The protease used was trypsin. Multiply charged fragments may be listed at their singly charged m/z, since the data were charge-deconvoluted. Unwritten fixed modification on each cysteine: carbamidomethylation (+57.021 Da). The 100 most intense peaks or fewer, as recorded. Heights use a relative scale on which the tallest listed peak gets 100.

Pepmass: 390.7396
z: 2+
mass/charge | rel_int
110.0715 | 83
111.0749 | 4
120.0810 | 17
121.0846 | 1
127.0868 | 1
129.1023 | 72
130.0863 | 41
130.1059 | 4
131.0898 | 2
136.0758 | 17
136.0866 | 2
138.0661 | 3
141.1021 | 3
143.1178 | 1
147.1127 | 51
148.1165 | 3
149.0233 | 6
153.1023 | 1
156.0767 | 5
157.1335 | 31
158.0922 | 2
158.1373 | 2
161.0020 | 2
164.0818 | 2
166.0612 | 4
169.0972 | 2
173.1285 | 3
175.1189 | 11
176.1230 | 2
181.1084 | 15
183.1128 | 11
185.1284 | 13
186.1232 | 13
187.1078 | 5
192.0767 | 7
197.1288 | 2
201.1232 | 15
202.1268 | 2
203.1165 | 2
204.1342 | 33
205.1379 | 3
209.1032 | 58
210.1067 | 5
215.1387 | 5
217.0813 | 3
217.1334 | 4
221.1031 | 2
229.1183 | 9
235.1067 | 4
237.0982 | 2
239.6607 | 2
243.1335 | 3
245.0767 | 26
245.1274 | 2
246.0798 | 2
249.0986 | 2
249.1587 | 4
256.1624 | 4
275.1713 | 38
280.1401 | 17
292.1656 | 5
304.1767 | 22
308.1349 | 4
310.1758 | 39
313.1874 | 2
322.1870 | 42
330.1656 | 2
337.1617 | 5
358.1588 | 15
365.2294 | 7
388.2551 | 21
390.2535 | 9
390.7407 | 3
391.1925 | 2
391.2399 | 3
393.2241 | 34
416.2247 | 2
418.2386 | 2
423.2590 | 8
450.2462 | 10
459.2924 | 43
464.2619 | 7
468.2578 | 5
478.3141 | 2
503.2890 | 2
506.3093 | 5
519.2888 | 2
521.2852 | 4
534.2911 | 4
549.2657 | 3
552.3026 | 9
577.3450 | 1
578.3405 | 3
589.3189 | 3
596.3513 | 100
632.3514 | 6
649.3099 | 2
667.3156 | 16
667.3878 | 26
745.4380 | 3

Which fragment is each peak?
m/z 110.0715: H immonium
m/z 111.0749: H immonium 13C
m/z 129.1023: y1-18
m/z 130.0863: y1-17
m/z 130.1059: y1-18 13C
m/z 131.0898: y1-17 13C
m/z 147.1127: y1
m/z 148.1165: y1 13C
m/z 157.1335: a2
m/z 158.1373: a2 13C
m/z 181.1084: int. AH-28
m/z 185.1284: b2
m/z 186.1232: y2-18
m/z 187.1078: y2-17
m/z 204.1342: y2
m/z 205.1379: y2 13C
m/z 209.1032: int. AH
m/z 210.1067: int. AH 13C
m/z 275.1713: y3
m/z 280.1401: int. AHA
m/z 304.1767: b3-18
m/z 313.1874: int. AIAG
m/z 322.1870: b3
m/z 365.2294: a4
m/z 388.2551: y4
m/z 390.7407: parent^2
m/z 393.2241: b4
m/z 459.2924: y5
m/z 478.3141: a5
m/z 506.3093: b5
m/z 577.3450: b6
m/z 596.3513: y6
m/z 667.3878: y7

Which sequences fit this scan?
LAHAIAGK (secure, 99%)